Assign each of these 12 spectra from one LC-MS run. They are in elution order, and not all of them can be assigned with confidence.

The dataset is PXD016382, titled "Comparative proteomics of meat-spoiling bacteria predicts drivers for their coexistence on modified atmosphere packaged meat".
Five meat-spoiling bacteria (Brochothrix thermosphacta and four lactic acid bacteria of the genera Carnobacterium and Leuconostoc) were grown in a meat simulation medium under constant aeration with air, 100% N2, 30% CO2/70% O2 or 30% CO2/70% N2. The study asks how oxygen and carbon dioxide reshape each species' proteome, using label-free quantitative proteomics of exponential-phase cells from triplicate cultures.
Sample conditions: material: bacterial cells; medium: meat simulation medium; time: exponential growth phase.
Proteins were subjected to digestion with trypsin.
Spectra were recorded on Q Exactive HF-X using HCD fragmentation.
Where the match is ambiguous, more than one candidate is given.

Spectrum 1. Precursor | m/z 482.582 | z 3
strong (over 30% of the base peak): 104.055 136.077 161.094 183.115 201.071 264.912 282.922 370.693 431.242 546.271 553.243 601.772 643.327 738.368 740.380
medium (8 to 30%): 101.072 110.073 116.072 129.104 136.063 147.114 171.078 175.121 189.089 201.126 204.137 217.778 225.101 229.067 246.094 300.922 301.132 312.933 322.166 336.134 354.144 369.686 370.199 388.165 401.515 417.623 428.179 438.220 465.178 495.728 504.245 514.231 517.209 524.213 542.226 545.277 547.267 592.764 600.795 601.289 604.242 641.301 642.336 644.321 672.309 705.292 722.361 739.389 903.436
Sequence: unidentified

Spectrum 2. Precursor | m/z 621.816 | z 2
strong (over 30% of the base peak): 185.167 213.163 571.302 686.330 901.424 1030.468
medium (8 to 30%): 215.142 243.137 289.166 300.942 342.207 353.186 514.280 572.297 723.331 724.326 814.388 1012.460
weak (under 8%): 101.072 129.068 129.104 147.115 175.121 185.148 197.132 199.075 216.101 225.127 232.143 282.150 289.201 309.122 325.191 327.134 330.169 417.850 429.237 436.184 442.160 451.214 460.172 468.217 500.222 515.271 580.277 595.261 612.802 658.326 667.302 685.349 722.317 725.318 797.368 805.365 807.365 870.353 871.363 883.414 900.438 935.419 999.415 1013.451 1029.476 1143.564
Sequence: VIESQN(deam)GPQGGR (0.99)
Protein: S-ribosylhomocysteine lyase (luxS, A0AB35G1I3)
Peaks accounted for:
immonium Q: 101.072
y1: 175.121
a2: 185.167
b2: 213.163
int(IE-CO): 215.142
int(SQ): 216.101
int(IE-H2O): 225.127
y2: 232.143
int(IE): 243.137
y3: 289.166
int(IES): 330.169
b3: 342.207
b4: 429.237
y9++: 451.214
int(ESQN(deam)): 460.172
y5: 514.280
y6: 571.302
y7: 686.330
y8-NH3: 797.368
y8: 814.388
y9-H2O: 883.414
y9: 901.424
y10-H2O: 1012.460
y10-NH3: 1013.451
y10: 1030.468

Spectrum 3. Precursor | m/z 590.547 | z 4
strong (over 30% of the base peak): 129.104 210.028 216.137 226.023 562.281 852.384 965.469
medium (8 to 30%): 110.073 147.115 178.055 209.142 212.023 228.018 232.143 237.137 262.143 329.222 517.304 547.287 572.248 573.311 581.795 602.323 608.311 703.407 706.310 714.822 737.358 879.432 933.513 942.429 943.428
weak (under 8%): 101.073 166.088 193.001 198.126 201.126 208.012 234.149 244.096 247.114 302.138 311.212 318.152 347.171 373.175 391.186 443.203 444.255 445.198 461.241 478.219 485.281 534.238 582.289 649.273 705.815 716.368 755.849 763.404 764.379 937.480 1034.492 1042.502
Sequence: QVIM(ox)SHRDDTDNVQSVPSVSK at M+1 (0.75)
Peaks accounted for:
a1: 101.073
immonium H: 110.073
y1-H2O: 129.104
y1: 147.115
y2-H2O: 216.137
y2: 234.149
y5: 517.304
y7: 703.407
b12-H2O++: 705.815
b12-NH3++: 706.310
b12++: 714.822
b13-NH3++: 755.849
b8-H2O: 965.469

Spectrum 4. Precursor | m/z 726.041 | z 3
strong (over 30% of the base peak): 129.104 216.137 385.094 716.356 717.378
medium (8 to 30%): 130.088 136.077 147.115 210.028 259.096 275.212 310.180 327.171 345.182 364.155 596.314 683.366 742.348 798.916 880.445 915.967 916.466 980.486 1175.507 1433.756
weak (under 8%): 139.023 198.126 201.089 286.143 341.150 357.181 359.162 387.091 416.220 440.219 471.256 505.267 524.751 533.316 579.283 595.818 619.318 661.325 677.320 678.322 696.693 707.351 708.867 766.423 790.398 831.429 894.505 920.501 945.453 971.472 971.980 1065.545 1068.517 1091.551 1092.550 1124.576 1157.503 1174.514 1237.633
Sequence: SKEAYYPVNNDKNTQIYK at M+1 (0.99)
Peaks accounted for:
y1-H2O: 129.104
y1-NH3: 130.088
immonium Y: 136.077
y1: 147.115
b2-H2O: 198.126
int(EA): 201.089
b2: 216.137
y2: 310.180
b3-H2O: 327.171
b3: 345.182
int(EAY): 364.155
b4: 416.220
y4-H2O: 533.316
b5: 579.283
y10++: 619.318
y17+++: 696.693
y12-NH3++: 708.867
y12++: 717.378
b6: 742.348
y6: 766.423
y13-NH3++: 790.398
y13++: 798.916
y14++: 880.445
y7: 894.505
y15++: 915.967
y15++ iso1: 916.466
y16-H2O++: 971.472
y16-NH3++: 971.980
y16++: 980.486
y10: 1237.633
y12: 1433.756

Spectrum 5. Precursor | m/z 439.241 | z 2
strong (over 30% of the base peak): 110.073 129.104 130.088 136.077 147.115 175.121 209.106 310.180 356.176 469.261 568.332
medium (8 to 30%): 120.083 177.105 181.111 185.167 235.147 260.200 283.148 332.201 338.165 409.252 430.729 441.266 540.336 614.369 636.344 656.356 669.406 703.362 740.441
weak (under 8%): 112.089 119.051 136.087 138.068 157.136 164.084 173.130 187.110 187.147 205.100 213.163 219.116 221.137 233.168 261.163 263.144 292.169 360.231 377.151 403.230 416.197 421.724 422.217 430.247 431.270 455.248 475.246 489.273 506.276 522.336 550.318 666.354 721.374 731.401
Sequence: no reliable match

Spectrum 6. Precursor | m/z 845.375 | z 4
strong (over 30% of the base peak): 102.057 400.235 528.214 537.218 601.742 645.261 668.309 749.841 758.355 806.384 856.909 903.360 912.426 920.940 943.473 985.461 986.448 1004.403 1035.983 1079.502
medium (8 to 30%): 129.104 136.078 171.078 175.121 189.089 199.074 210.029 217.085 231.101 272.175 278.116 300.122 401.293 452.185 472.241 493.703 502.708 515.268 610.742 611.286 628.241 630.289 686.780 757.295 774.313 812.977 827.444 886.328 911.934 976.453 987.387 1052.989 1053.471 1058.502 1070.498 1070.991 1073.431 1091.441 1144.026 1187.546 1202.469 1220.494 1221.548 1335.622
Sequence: QSHEYEETSESTEQTLYNYDGKQDDQPR at M+1 (0.99)
Protein: Cell division protein FtsA (ftsA, A0AB35FZ09)
Peaks accounted for:
immonium E: 102.057
immonium Y: 136.078
int(TS-H2O): 171.078
y1: 175.121
int(TS): 189.089
b2-NH3: 199.074
int(SE): 217.085
int(ET): 231.101
y2: 272.175
int(YN): 278.116
y3: 400.235
b7++: 452.185
y8++: 472.241
b8-H2O++: 493.703
b8++: 502.708
y4: 515.268
b9-H2O++: 537.218
b10-H2O++: 601.742
b10++: 610.742
y10++: 611.286
b5-NH3: 628.241
y5: 630.289
y11++: 668.309
y12++: 749.841
b6-NH3: 757.295
y6: 758.355
b6: 774.313
y13++: 806.384
y14++: 856.909
b7-NH3: 886.328
b7: 903.360
y15-H2O++: 911.934
y15-NH3++: 912.426
y15++: 920.940
y8: 943.473
y16-H2O++: 976.453
y16++: 985.461
b8-NH3: 987.387
b8: 1004.403
y17++: 1035.983
y9: 1058.502
y18-H2O++: 1070.498
y18-NH3++: 1070.991
b9-H2O: 1073.431
y18++: 1079.502
b9: 1091.441
y19++: 1144.026
y20++: 1187.546
b10-H2O: 1202.469
b10: 1220.494
y11: 1335.622

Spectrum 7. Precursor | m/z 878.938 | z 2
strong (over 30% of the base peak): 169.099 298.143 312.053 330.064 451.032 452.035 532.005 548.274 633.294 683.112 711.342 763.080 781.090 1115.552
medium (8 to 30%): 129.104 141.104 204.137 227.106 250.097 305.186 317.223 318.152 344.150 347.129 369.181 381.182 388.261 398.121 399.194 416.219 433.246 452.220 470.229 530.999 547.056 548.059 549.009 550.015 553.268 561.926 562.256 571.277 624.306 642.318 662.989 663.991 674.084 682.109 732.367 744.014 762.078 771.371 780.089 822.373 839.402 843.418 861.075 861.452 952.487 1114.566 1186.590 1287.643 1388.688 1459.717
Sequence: APEATTAYLQYN(deam)QTGK (0.99)
Peaks accounted for:
y1-H2O: 129.104
a2: 141.104
b2: 169.099
y2: 204.137
b3: 298.143
y3: 305.186
b4: 369.181
int(PEAT): 399.194
y4-NH3: 416.219
y4: 433.246
b5-H2O: 452.220
b5: 470.229
y5: 548.274
b6-H2O: 553.268
b6: 571.277
b7-H2O: 624.306
b7: 642.318
y6: 711.342
y7-NH3: 822.373
y7: 839.402
y15++: 843.418
y8: 952.487
y9: 1115.552
y10: 1186.590
y11: 1287.643
y12: 1388.688
y13: 1459.717

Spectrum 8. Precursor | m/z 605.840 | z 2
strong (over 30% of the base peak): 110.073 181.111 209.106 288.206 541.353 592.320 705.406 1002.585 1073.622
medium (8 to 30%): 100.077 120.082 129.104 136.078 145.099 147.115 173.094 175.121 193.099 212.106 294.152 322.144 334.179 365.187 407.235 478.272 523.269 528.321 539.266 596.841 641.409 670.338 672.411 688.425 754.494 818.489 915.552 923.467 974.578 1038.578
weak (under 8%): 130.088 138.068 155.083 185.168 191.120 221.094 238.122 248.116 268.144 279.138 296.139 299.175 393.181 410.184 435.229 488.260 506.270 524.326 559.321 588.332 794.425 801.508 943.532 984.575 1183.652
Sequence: ATGYLIGQLM(ox)K (0.90)
Peaks accounted for:
y1-H2O: 129.104
y1-NH3: 130.088
immonium Y: 136.078
a2: 145.099
y1: 147.115
b2-H2O: 155.083
b2: 173.094
b3-H2O: 212.106
y2: 294.152
int(IGQ): 299.175
int(TGY): 322.144
int(GYL): 334.179
a4: 365.187
b4: 393.181
y3: 407.235
int(TGYL): 435.229
a5: 478.272
b5-H2O: 488.260
b5: 506.270
y5-CH4SO: 528.321
y5: 592.320
y6-CH4SO: 641.409
y6: 705.406
y7-CH4SO: 754.494
y7: 818.489
y9-CH4SO: 974.578
y9: 1038.578

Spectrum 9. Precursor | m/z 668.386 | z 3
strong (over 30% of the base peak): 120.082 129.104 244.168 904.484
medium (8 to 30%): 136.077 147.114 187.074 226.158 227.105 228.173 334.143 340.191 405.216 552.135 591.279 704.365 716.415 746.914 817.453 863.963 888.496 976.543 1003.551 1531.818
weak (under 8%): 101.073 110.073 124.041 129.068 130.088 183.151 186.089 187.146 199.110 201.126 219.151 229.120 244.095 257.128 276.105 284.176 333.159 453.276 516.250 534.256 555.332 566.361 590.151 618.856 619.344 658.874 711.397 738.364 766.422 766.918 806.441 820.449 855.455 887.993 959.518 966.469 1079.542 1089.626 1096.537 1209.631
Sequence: VKPELLLLDEHTAALDPK at M+1 (0.85)
Peaks accounted for:
immonium H: 110.073
y1-H2O: 129.104
y1-NH3: 130.088
y1: 147.114
y2-H2O: 226.158
b2: 228.173
y2: 244.168
int(PEL): 340.191
int(PELL): 453.276
int(PELLL): 566.361
y16++: 887.993
y16++ iso1: 888.496
y10: 1096.537
y11: 1209.631

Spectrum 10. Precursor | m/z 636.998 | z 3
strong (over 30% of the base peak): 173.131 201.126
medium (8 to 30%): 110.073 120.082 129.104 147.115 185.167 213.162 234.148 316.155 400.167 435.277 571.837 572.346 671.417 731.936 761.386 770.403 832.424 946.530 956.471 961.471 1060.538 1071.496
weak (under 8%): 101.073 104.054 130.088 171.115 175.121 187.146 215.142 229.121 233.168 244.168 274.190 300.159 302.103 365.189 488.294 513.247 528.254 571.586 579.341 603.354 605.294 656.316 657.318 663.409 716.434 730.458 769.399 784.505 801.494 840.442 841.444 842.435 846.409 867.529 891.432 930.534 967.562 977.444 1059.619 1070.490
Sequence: DRTGLTDSMM(ox)IVTINPK at M+1 (0.80); alternatively DRTGLTDSM(ox)MIVTINPK at M+1 (0.05)
Peaks accounted for (best match):
immonium M: 104.054
y1-H2O: 129.104
y1-NH3: 130.088
y1: 147.115
y2: 244.168
y5: 572.346
y6: 671.417
y7: 784.505
b8: 846.409
b9: 977.444

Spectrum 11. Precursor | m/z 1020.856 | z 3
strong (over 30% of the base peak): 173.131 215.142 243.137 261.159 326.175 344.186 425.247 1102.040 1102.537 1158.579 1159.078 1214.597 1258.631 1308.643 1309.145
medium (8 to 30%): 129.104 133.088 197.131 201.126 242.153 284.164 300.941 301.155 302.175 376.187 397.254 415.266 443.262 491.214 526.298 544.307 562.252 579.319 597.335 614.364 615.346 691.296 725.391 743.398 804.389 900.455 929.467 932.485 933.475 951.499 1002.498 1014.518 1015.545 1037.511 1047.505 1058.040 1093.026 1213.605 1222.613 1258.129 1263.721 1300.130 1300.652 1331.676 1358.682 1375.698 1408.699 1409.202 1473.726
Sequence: LETVTAQIEAEQQLESQLDKLEADDNK at M+2 (0.99)
Peaks accounted for:
y1-H2O: 129.104
int(TV-CO): 173.131
int(TV): 201.126
a2: 215.142
int(QI): 242.153
b2: 243.137
y2: 261.159
int(TVT-H2O): 284.164
int(TAQ): 301.155
int(TVT): 302.175
b3-H2O: 326.175
b3: 344.186
y3: 376.187
b4-H2O: 425.247
b4: 443.262
y4: 491.214
b5-H2O: 526.298
b5: 544.307
y5: 562.252
b6-H2O: 597.335
b6: 615.346
y6: 691.296
b7-H2O: 725.391
b7: 743.398
y7: 804.389
y8: 932.485
parent-NH3+++: 1014.518
y18++: 1037.511
y9: 1047.505
y19-H2O++: 1093.026
y19++: 1102.040
y19++ iso1: 1102.537
y20++: 1158.579
y20++ iso1: 1159.078
y21-H2O++: 1213.605
y21++: 1222.613
y22++: 1258.129
y22++ iso1: 1258.631
y23-NH3++: 1300.130
y23++: 1308.643
y23++ iso1: 1309.145
y12-NH3: 1358.682
y12: 1375.698
y25++: 1408.699
y25++ iso1: 1409.202

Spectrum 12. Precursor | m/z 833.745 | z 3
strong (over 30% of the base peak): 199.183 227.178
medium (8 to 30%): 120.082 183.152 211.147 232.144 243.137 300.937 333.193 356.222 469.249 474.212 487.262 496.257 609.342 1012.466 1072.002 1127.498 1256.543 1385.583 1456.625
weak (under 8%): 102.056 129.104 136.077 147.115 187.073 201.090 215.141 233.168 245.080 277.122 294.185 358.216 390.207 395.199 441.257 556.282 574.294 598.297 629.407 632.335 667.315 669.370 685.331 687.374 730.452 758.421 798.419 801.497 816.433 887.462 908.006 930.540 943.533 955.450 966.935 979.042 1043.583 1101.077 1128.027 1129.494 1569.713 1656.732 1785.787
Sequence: no peptide assigned